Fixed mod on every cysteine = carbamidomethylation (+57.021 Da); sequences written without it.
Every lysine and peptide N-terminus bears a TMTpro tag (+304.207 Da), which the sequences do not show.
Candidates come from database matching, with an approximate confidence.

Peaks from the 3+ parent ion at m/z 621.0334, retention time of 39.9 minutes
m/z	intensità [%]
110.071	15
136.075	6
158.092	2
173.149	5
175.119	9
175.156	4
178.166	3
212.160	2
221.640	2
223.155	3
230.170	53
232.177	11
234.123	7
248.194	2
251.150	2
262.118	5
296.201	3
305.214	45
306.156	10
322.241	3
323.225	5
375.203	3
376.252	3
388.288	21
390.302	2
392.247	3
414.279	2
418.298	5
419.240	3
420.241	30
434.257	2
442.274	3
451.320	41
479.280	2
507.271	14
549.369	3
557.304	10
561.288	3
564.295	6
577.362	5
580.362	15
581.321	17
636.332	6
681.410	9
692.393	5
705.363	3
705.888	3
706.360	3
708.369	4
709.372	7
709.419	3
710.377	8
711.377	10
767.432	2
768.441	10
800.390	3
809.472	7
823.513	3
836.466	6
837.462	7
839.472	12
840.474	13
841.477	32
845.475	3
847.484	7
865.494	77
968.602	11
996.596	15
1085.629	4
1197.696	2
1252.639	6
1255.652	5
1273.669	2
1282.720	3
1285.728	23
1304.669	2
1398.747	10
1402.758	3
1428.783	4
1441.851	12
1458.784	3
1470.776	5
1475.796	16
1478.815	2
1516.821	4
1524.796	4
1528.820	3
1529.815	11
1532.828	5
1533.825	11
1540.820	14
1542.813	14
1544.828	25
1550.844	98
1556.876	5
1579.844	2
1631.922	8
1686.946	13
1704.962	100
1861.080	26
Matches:
1. DSGKPSTEK, probability 0.99
Modified residues: only the fixed ones
Formula: C62[13C]21H140N14[15N]6O26
Precursor mass error: +0.5 ppm
Share of listed intensity explained: 30%
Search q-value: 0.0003
Organism: Mus musculus
Observed mass: 1860.078 Da
Order taken from the database: none
Matched peaks:
305.214	intact tag
392.247	a1
420.241	b1
451.320	y1
479.280	a2
507.271	b2
564.295	b3
577.362	int. SGK
580.362	y2
681.410	y3
705.888	b8++
768.441	y4
847.484	y5-H2O
865.494	y5
968.602	a4
996.596	b4
1441.851	y8
1861.080	parent

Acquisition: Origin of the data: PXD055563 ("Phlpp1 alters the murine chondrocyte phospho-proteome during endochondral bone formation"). Species sampled: Mus musculus. Sample conditions: material: chondrocytes; extract: total protein (unenriched); fraction: 05. The proteins had been digested by trypsin. The instrument used was Orbitrap Fusion Lumos.